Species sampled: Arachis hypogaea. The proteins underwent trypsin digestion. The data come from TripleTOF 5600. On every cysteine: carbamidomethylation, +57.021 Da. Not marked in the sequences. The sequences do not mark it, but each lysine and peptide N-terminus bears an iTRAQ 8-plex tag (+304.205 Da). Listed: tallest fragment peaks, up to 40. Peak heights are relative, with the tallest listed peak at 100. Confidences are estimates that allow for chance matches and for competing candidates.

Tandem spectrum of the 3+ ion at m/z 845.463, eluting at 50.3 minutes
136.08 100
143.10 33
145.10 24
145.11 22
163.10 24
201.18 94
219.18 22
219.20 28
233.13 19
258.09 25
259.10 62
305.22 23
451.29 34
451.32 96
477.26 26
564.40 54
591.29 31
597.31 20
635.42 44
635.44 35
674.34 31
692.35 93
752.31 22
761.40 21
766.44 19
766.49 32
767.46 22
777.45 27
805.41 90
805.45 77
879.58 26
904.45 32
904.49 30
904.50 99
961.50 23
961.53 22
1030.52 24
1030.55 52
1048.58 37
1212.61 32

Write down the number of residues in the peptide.
18 residues in total.

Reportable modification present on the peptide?
No, none to report.

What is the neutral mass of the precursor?
Multiplying (m/z − 1.00728) by 3 gives a neutral mass of 2533.367 Da.

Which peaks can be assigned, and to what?
  451.32 y1
  564.40 y2
  635.44 y3
  766.49 y4
  879.58 y5
  477.26 b2
  591.29 b3
  692.35 b4
  805.45 b5
  904.50 b6
  961.53 b7
  674.34 b4-H2O
  1030.55 b8-H2O
  136.08 Y immonium

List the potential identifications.
GDNTLVGSYLSEDIMALK
Estimated probability: 0.99

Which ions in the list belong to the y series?
y1, y2, y3, y4 and y5.

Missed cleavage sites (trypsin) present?
The peptide contains none.

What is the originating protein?
UBX domain-containing protein (Ahy_B10g106048, A0A444X9L2), residues 181 to 198.